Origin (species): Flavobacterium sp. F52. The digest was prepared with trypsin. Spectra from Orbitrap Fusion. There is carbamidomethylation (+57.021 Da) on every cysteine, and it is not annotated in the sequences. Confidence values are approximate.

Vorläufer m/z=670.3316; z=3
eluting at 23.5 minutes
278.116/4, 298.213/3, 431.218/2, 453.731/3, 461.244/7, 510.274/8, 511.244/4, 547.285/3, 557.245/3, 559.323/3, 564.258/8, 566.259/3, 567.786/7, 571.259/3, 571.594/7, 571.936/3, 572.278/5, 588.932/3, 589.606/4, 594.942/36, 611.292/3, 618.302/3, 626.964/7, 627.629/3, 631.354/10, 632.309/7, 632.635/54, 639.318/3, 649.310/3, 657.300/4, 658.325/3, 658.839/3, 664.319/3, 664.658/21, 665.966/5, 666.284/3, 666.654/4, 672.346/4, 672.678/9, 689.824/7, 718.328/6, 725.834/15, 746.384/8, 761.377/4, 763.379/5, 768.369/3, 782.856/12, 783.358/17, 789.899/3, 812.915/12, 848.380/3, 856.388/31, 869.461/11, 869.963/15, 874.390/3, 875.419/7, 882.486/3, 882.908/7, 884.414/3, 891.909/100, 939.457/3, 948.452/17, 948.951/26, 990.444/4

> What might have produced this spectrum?
ILAFNHSVHDEDGLQTGR
Probability correct: 99%

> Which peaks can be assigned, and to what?
891.909 y16²⁺; 632.635 y17³⁺; 594.942 y16³⁺; 856.388 y15²⁺; 948.951 y17²⁺+i; 664.658 precursor-NH3³⁺; 948.452 y17²⁺; 783.358 y14²⁺+i; 725.834 y13²⁺; 782.856 y14²⁺; 631.354 y6; 564.258 y10²⁺; 510.274 b9²⁺; 746.384 y7; 461.244 y4; 689.824 b12²⁺; 882.908 y16-H2O²⁺; 632.309 b11²⁺; 875.419 y8; 567.786 b10²⁺; 718.328 b13²⁺; 657.300 y12²⁺; 990.444 y9; 559.323 b5; 939.457 y17-H2O²⁺; 664.319 precursor-H2O³⁺; 298.213 b3; 571.259 y15³⁺; 882.486 b8